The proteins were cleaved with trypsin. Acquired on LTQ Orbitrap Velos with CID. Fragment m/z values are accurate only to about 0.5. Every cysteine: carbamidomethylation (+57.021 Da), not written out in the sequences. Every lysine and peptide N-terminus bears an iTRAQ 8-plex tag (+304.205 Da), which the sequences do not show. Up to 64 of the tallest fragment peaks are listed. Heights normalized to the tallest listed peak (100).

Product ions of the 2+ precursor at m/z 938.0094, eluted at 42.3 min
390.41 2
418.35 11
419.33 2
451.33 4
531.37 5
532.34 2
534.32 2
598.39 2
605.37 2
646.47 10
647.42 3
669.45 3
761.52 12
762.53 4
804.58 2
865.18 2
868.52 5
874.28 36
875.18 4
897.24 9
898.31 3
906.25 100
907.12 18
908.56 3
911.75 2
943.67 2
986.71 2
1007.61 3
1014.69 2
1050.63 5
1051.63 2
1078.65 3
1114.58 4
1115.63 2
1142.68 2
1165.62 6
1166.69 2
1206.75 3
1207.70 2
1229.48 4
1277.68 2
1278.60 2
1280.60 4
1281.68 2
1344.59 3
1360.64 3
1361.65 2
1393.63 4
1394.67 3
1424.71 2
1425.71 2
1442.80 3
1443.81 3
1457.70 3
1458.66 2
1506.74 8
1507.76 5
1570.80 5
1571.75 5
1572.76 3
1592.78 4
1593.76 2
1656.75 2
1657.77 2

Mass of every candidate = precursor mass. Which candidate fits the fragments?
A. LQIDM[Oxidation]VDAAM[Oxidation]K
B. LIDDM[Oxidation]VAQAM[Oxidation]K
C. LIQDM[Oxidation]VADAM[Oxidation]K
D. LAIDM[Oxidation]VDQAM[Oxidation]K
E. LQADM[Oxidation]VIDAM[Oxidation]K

Best fit: B
b and y ions with a match: 8 for A, 18 for B, 10 for C, 9 for D and 9 for E.

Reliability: 0.99
Fragment annotation: 761.52 (b4); 418.35 (b1); 646.47 (b3); 531.37 (b2); 868.52 (y5); 1050.63 (a7); 1114.58 (y7); 762.53 (b4 iso1); 451.33 (y1); 1007.61 (b6); 669.45 (y3); 1206.75 (b8); 1078.65 (b7); 647.42 (b3 iso1); 1344.59 (y9); 1457.70 (y10); 908.56 (b5); 1424.71 (b10); 1115.63 (y7 iso1); 1277.68 (b9); 419.33 (b1 iso1); 1458.66 (y10 iso1); 1278.60 (b9 iso1); 532.34 (b2 iso1); 390.41 (a1); 598.39 (y2); 1425.71 (b10 iso1); 1207.70 (b8 iso1)